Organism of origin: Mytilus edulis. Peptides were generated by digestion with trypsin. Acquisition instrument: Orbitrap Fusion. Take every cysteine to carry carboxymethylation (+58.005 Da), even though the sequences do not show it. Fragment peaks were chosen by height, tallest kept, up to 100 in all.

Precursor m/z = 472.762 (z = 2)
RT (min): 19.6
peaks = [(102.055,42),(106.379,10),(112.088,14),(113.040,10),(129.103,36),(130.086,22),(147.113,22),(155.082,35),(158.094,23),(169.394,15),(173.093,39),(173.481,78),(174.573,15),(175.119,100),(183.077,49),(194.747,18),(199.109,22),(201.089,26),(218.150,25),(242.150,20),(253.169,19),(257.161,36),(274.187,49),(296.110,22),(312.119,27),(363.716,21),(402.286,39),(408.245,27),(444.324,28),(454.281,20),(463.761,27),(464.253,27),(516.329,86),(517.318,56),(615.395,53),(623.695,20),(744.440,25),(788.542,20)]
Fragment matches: 175.119 -> y1; 274.187 -> y2; 402.286 -> y3; 516.329 -> y4; 615.395 -> y5; 744.440 -> y6; 408.245 -> y7 2+; 201.089 -> b2; 158.094 -> y1-NH3; 257.161 -> y2-NH3; 363.716 -> y6-H2O 2+; 183.077 -> b2-H2O; 312.119 -> b3-H2O; 102.055 -> a1; 173.093 -> a2; 463.761 -> precursor-H2O 2+; 464.253 -> precursor-NH3 2+; 112.088 -> Imm-R-NH3
Top candidate: EAEVNKVR
Conf.: very strong
Other contenders: nothing close
Intensity explained: 58%; Cleavages seen: 7 of 7; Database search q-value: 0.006; Measured neutral mass: 943.509 Da; Order not shown by the fragments: none